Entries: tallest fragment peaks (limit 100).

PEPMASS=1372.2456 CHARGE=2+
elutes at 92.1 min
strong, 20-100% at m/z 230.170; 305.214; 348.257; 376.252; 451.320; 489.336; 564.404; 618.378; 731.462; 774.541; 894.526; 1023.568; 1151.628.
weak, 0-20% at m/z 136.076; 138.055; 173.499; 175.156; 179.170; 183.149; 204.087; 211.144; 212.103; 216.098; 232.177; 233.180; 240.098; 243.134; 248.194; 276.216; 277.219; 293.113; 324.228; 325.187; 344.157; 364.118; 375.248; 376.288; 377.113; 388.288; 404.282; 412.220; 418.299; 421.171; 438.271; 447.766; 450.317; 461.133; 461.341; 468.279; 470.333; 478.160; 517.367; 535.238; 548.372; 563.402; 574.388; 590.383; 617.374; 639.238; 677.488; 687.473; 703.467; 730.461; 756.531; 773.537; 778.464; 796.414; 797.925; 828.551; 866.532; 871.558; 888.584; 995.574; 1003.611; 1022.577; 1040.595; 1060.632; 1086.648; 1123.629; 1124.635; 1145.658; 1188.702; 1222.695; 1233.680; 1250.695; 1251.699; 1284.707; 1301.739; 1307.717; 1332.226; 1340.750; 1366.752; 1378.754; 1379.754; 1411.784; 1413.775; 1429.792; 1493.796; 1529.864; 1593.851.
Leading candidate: [TMTpro]-AIEIYEQVGANTM[Oxidation]DNPLLK[TMTpro]
Probability correct: 0.99
Elemental formula: C109[13C]14H201N25[15N]4O38S | Precursor mass error: +0.3 ppm | Protein match: Beta-soluble NSF attachment protein (Napb, P85969) | Observed mass: 2742.477 Da | Order not shown by the fragments: none
Fragment matches:
451.320  y1
564.404  y2
677.488  y3
774.541  y4
888.584  y5
1003.611  y6
1251.699  y8
1493.796  y11
376.252  b1
489.336  b2
618.378  b3
731.462  b4
894.526  b5
1023.568  b6
1151.628  b7
1250.695  b8
1307.717  b9
1378.754  b10
1593.851  b12
756.531  y4-H2O
871.558  y5-NH3
1086.648  y7-CH4SO
1301.739  y9-CH4SO
1429.792  y11-CH4SO
1233.680  b8-NH3
348.257  a1
461.341  a2
590.383  a3
703.467  a4
866.532  a5
995.574  a6
1123.629  a7
1222.695  a8
183.149  int. PL-CO
211.144  int. PL
212.103  int. NP
216.098  int. NT
243.134  int. IE
293.113  int. YE
324.228  int. PLL
325.187  int. NPL
344.157  int. GANT
364.118  int. TM[Oxidation]D
377.113  int. M[Oxidation]DN
421.171  int. YEQ
438.271  int. NPLL
478.160  int. NTM[Oxidation]D
535.238  int. EIYE
136.076  immonium Y
305.214  cleaved tag
1124.635  a7 isotope
1379.754  b10 isotope

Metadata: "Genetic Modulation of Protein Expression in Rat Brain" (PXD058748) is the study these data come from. Derived from Rattus norvegicus. Sample details: material: whole brain. The protease here was trypsin. Measured on Orbitrap Fusion (HCD).